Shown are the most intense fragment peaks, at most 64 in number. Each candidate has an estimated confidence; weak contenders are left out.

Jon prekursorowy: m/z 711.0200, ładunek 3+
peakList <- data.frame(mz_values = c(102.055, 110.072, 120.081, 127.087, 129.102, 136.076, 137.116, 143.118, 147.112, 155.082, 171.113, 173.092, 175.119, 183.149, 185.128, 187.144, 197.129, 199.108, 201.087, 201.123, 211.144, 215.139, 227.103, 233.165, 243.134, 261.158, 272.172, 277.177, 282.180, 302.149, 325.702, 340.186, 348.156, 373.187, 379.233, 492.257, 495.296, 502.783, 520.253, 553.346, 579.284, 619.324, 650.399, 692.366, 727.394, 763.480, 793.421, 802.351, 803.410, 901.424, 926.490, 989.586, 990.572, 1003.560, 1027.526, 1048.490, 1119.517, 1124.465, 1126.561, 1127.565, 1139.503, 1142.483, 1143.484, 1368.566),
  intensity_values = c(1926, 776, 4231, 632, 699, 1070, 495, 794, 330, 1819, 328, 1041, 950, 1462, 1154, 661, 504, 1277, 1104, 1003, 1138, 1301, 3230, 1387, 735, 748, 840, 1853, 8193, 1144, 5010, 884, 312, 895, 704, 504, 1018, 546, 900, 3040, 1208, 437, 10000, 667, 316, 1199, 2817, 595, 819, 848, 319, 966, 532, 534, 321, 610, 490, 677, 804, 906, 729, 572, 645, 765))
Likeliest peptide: GPSIGDIEDEEPELPPAIPR
Certainty: 90%
Modified residues: none | Molecular formula: C93H147N23O34 | Mass error: -4.6 ppm | Intensity explained: 49% | Bond coverage: 7 of 19 | Neutral mass: 2130.038 Da
What each peak is: 175.12: y1; 272.17: y2; 553.35: y5; 277.18: y5^2+; 650.40: y6; 325.70: y6^2+; 763.48: y7; 989.59: y9; 495.30: y9^2+; 155.08: b2; 1142.48: b11; 1368.57: b13; 1124.47: b11-18; 127.09: a2; 282.18: internal PAI; 340.19: internal PEL; 379.23: internal LPPA; 102.06: imm. E; 1143.48: b11 isotope

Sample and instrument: Source species: Homo sapiens. Sample details: material: formalin-fixed paraffin-embedded tumor tissue; clinical group: diffuse large B-cell lymphoma; mixed: patient tumor and super-SILAC cell line standard; extract: tryptic peptides, strong anion exchange fractionation. Enzymatic digestion was performed using trypsin. The experiment used HCD for fragmentation.